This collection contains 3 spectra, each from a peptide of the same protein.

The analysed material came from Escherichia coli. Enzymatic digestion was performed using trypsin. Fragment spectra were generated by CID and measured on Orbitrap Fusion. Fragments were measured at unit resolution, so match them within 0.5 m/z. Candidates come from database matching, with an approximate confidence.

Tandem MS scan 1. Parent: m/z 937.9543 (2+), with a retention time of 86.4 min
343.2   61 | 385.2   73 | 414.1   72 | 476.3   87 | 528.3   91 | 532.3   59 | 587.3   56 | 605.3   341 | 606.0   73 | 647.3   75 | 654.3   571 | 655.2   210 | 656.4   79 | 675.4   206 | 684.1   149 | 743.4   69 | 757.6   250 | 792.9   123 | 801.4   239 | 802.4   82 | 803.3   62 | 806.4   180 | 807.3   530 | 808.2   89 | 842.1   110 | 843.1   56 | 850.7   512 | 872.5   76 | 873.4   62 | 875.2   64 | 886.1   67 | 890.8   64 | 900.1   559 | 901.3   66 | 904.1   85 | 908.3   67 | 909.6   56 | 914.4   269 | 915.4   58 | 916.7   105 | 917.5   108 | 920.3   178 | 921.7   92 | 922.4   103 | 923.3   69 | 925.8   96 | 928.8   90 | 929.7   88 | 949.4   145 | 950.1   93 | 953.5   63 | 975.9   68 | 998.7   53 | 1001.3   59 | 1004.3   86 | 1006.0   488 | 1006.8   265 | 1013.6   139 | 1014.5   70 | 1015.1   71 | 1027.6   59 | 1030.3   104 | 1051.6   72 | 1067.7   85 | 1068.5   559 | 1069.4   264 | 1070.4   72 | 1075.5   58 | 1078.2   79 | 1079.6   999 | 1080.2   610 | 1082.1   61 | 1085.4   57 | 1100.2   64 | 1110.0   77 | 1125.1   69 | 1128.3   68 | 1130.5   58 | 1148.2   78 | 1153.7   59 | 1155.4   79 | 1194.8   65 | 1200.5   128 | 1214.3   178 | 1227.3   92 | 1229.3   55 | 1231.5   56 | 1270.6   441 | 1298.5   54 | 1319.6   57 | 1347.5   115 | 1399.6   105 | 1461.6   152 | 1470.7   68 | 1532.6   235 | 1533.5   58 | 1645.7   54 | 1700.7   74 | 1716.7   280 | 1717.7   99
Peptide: [TMT6plex]-LANFMFDSDEAMVR, confident
Fragment assignments:
343.2 b1
414.1 b2
476.3 y4
528.3 b3
587.3 y5-H2O
605.3 y5
647.3 a4
675.4 b4
806.4 b5
807.3 y7
808.2 y7 isotope
922.4 y8
923.3 y8 isotope
928.8 precursor-H2O++
953.5 b6
1068.5 b7
1069.4 y9
1070.4 y9 isotope
1155.4 b8
1200.5 y10
1270.6 b9
1347.5 y11
1399.6 b10
1461.6 y12
1470.7 b11
1532.6 y13
1533.5 y13 isotope
1700.7 b13

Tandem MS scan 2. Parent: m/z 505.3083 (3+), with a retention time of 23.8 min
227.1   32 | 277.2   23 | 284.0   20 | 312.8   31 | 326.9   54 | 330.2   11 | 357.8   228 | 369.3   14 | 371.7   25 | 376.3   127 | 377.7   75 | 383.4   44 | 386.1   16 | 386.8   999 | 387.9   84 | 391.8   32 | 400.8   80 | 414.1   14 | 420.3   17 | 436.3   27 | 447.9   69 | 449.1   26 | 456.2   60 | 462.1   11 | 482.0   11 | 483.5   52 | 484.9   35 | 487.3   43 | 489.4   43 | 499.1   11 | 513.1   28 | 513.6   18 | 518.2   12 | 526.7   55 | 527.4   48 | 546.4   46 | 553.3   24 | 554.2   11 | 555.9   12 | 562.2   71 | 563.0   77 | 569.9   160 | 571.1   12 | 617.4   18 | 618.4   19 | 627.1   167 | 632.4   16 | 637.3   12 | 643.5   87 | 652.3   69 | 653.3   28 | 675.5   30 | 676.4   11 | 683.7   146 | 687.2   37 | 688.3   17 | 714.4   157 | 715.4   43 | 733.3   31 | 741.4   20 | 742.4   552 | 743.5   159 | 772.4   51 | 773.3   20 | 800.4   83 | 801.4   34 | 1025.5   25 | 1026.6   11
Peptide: [TMT6plex]-INGEVPEGLK[TMT6plex], confident
Fragment assignments:
376.3 y1
386.8 y5++
436.3 y6++
484.9 b7++
489.4 y2
546.4 y3
569.9 b9++
643.5 b4
675.5 y4
676.4 y4 isotope
742.4 b5
743.5 b5 isotope
772.4 y5
773.3 y5 isotope
1025.5 b8
1026.6 b8 isotope

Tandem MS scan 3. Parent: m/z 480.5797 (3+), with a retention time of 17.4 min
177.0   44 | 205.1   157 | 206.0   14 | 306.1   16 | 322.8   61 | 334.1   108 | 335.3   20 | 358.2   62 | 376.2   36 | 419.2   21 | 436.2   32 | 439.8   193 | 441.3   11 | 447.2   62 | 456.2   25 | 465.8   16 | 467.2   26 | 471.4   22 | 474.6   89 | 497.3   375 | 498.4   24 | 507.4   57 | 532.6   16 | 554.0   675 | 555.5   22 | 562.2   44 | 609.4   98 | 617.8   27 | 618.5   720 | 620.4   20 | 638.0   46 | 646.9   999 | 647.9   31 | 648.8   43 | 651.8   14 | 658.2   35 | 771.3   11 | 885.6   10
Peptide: FGELDYAHMK[TMT6plex], confident
Fragment assignments:
205.1 b2
322.8 y3++
334.1 b3
376.2 y1
419.2 a4
439.8 y5++
447.2 b4
467.2 b8++
474.6 precursor-H2O+++
497.3 y6++
507.4 y2
554.0 y7++
562.2 b5
609.4 y8-H2O++
618.5 y8++
638.0 y9-H2O++
646.9 y9++

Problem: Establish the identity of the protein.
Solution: Chaperone protein ClpB (clpB, P63285).

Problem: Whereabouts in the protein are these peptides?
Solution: INGEVPEGLK (224-233), LANFMFDSDEAMVR (618-631), FGELDYAHMK (729-738).

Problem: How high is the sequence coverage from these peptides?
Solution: Coverage = 34/857 residues = 4%.